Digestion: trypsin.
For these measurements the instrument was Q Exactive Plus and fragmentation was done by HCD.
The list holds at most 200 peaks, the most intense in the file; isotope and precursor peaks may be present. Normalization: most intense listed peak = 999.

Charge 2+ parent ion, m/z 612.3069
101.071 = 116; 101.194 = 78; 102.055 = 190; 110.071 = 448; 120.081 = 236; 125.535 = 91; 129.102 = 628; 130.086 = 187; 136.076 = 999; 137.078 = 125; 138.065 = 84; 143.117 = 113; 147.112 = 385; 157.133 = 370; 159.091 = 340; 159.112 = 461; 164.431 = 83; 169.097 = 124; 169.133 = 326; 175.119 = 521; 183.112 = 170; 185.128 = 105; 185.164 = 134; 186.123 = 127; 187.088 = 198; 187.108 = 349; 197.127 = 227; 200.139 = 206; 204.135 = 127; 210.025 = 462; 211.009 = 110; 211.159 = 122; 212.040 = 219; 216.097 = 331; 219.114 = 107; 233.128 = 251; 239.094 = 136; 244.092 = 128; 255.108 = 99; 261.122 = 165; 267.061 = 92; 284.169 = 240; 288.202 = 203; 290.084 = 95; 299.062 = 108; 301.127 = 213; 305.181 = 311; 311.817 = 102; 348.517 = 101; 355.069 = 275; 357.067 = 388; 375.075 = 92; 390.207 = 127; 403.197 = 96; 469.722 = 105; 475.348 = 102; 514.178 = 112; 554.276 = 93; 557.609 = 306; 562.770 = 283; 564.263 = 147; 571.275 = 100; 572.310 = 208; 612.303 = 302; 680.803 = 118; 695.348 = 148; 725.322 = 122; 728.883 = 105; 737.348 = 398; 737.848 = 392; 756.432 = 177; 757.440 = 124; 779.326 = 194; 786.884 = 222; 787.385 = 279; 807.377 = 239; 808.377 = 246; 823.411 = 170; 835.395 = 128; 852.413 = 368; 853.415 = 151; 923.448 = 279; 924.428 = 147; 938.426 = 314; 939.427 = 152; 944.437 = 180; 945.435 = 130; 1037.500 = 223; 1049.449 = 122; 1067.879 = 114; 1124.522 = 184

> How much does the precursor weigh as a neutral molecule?
1222.599 Da, from (m/z − 1.00728) × 2.

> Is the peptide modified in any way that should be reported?
None.

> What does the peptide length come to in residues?
Length: 10 residues.

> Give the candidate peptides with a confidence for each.
VSVDQFTYHK
Confidence: almost certain, 99%
Competing matches: nothing close

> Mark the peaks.
147.112: y1+ | 284.169: y2+ | 695.348: y5+ | 823.411: y6+ | 938.426: y7+ | 469.722: y7++ | 1037.500: y8+ | 1124.522: y9+ | 562.770: y9++ | 187.108: b2+ | 129.102: y1-H2O+ | 130.086: y1-NH3+ | 403.197: y6-H2O++ | 169.097: b2-H2O+ | 159.112: a2+ | 612.303: precursor++ | 101.071: imm Q | 110.071: imm H | 120.081: imm F | 136.076: imm Y | 137.078: imm Y iso1 | 939.427: y7+ iso1
Likely also present: YPVIDNSVHGSVSGDTGK [z=3] - 204.135: y2+ | 261.122: b2+ | 305.181: y3+ | 564.263: y6+ | 807.377: y9+ | 944.437: y10+